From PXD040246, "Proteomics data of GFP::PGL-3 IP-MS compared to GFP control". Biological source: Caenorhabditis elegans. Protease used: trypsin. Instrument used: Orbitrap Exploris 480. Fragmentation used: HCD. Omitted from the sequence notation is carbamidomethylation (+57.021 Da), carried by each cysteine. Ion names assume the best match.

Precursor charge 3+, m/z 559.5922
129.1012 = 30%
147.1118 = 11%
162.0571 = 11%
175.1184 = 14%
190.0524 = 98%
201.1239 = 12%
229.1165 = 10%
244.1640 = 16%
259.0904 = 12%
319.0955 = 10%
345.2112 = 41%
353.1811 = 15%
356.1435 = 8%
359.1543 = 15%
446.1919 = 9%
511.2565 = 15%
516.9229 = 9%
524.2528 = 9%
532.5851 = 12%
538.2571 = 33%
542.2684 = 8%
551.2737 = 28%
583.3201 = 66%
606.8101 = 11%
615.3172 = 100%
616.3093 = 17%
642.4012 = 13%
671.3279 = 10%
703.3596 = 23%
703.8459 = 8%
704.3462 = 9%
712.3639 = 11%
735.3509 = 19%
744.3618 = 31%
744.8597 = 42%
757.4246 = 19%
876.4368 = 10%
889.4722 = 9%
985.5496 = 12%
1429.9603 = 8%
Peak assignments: y1 (147.11) | y2 (244.16) | y5 (642.40) | y6 (757.42) | y8 (985.55) | y10(2+) (615.32) | y12(2+) (744.36) | b1 (190.05) | b2 (319.10) | y1-H2O (129.10) | y10-CH4SO(2+) (583.32) | y10-NH3(2+) (606.81) | y11-NH3(2+) (671.33) | y12-CH4SO(2+) (712.36) | y12-H2O(2+) (735.35) | a1 (162.06) | parent-CH4SO(3+) (538.26) | int. EV-CO (201.12) | int. EV (229.12) | int. EE (259.09) | int. EEP (356.14) | y12(2+) M+1 (744.86)
Proposed sequence: (ac)-M(ox)EEPM(ox)EVDNKRPK (99%)
Modifications: acetylation on the N-terminus, oxidation on M1 and oxidation on M5
Molecular formula: C68H113N19O26S2
Monoisotopic mass: 1675.7546 Da
Matched intensity: 69%
Cleavages seen: 8 of 12
Protein match: Replication factor C subunit 4 (rfc-4, P53016)
Taxon: Caenorhabditis elegans